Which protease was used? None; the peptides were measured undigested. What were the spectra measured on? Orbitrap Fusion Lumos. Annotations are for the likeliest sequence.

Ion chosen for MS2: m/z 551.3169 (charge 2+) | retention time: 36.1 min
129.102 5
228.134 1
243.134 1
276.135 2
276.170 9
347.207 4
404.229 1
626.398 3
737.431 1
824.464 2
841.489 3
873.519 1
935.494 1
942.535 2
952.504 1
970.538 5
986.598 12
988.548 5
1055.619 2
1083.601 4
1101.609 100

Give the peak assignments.
m/z 873.519: y7
m/z 986.598: y8
m/z 626.398: b5
m/z 841.489: b7
m/z 970.538: b8
m/z 243.134: y2-18
m/z 824.464: b7-17
m/z 942.535: a8

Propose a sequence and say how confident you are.
DLRIKSQEL
How sure: 0.99

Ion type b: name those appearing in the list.
b5, b7 and b8.

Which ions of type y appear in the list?
y7 and y8.

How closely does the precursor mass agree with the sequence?
Expected m/z 551.3168; deviation +0.2 ppm.